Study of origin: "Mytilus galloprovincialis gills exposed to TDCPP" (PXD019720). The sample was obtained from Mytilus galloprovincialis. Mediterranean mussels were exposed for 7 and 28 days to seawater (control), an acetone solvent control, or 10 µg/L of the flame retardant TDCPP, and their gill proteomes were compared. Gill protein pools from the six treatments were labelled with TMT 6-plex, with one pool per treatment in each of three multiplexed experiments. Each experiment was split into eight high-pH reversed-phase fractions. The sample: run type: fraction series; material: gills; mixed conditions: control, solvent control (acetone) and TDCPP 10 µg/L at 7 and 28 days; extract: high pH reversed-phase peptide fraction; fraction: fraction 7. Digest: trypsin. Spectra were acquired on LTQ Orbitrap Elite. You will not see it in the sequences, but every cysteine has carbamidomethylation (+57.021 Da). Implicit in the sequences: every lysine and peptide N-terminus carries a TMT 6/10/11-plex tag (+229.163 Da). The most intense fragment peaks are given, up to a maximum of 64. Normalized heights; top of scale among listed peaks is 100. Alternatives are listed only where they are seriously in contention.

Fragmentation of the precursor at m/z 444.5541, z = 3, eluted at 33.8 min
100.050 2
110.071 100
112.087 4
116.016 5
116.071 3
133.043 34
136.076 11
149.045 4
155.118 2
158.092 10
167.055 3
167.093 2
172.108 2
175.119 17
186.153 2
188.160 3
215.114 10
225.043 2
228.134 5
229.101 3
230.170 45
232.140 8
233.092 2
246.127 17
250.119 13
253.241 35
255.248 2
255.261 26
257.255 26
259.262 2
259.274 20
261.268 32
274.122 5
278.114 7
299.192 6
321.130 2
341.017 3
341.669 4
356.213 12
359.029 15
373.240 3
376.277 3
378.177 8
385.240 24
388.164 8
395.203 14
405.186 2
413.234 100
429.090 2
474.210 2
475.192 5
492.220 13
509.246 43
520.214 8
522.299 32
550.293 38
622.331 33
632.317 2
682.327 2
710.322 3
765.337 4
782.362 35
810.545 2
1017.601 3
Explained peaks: {"110.071": "immonium H", "112.087": "immonium R-NH3", "133.043": "immonium C(cam)", "136.076": "immonium Y", "158.092": "y1-NH3", "175.119": "y1", "215.114": "y2-NH3", "228.134": "int(IN)", "230.170": "whole tag", "232.140": "y2", "246.127": "int(CI-CO)", "250.119": "int(NY-CO)", "274.122": "int(CI)", "278.114": "int(NY)", "299.192": "b1", "356.213": "b2", "378.177": "y3-NH3", "385.240": "a3", "388.164": "int(CIN)", "395.203": "y3", "413.234": "b3", "492.220": "y4-NH3", "509.246": "y4", "522.299": "a4", "550.293": "b4", "622.331": "y5", "682.327": "a5", "710.322": "b5", "765.337": "y6-NH3", "782.362": "y6"}
Peptide: S(-18.01)GGHCINYGR (90%)
Modified residues: dehydration on S1 | Calculated monoisotopic mass: 1330.6403 Da | Precursor mass error: +0.1 ppm | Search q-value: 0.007 | Organism: Mytilus galloprovincialis | Order taken from the database: none